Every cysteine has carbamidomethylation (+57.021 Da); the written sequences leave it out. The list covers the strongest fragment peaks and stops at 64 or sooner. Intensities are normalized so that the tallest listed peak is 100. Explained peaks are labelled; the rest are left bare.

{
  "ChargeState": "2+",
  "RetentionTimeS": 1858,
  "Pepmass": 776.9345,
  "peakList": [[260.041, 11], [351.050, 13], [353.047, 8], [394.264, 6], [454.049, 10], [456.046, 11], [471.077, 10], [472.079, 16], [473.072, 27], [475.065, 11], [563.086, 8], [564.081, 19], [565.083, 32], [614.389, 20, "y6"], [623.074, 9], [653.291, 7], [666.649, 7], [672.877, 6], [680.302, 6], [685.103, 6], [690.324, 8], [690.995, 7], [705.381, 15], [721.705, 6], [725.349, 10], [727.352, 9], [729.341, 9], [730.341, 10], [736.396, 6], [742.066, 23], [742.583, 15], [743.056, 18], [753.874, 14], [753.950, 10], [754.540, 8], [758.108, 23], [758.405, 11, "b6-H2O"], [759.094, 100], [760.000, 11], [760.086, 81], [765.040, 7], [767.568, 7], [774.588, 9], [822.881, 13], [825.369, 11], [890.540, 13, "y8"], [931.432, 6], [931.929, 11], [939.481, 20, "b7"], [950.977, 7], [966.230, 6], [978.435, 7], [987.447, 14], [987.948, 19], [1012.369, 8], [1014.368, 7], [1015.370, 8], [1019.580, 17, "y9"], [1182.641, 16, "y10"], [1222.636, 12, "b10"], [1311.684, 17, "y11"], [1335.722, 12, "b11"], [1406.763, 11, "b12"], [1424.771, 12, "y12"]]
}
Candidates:
1. KLEYELYPSVIAK | firm
Modified residues: none | Theoretical neutral mass: 1551.8548 Da | Mass error: -0.3 ppm | Bond coverage: 9 of 12 | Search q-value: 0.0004 | Protein's organism: Staphylococcus aureus | Residues the ladder does not order: L6-Y7, P8-V10

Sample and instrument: Sample from Staphylococcus aureus. Sample conditions: strain: USA300 JE2; material: cells; medium: tryptic soy agar with 100 mM MgCl2; time: 24 h growth; extract: streptavidin enrichment of probe-labelled proteins. Digested with trypsin. The peptide ions were fragmented by CID; the mass spectrometer was LTQ Orbitrap.